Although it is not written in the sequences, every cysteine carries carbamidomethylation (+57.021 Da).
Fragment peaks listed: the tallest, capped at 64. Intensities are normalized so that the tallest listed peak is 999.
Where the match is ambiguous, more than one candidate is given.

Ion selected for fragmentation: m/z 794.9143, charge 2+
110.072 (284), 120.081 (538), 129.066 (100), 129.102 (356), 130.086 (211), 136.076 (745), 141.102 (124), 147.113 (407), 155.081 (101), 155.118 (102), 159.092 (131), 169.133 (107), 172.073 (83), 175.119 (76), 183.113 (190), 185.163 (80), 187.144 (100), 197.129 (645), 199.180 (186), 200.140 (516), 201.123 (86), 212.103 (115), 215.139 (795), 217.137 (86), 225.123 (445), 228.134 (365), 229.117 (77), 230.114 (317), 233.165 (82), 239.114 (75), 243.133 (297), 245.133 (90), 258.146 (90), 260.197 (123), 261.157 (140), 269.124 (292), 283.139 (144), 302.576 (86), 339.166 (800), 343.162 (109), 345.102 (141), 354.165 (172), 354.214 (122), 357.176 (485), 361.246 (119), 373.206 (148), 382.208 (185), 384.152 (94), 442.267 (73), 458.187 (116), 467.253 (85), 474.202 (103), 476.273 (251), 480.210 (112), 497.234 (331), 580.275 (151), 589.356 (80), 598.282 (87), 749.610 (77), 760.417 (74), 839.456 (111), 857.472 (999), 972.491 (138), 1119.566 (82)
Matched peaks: y(1) at 147.113 | y(2) at 260.197 | y(3) at 361.246 | y(4) at 476.273 | y(5) at 589.356 | y(7) at 760.417 | y(8) at 857.472 | y(9) at 972.491 | y(10) at 1119.566 | b(2) at 243.133 | b(3) at 357.176 | y(1)-H2O at 129.102 | y(1)-NH3 at 130.086 | y(8)-H2O at 839.456 | b(2)-H2O at 225.123 | b(3)-H2O at 339.166 | a(2) at 215.139 | internal PG at 155.081 | internal GN at 172.073 | internal IN-CO at 200.140 | internal ID-CO at 201.123 | internal IN at 228.134 | internal ID at 229.117 | internal LF-CO at 233.165 | internal LF at 261.157 | internal PGN at 269.124 | internal NID at 343.162 | internal PGNI at 382.208 | internal DPGN at 384.152 | internal PGNID at 497.234 | internal PGNIDT at 598.282 | imm F at 120.081
Proposed sequence: EINLFDPGNIDTLK (high, 99%)
Elemental formula: C71H113N17O24
Monoisotopic mass: 1587.8144 Da
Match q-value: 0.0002
Protein: carbamoyl-phosphate synthase (ammonia) (PF3D7_1308200, Q8IEN3)
Residues: 220-233
Species: Plasmodium falciparum
Measured neutral mass: 1587.814 Da
Order not fixed by the main ion series: E1-I2, G8-N9

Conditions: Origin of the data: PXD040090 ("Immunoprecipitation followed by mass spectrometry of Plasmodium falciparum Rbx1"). The sample derives from Plasmodium falciparum 3D7. Sample details: genotype: episomal PfRbx1-myc expression; treatment: Myc-Trap immunoprecipitation; extract: anti-Myc immunoprecipitate eluate. The peptides result from digestion with trypsin. For these measurements the instrument was Q Exactive HF and fragmentation was done by HCD.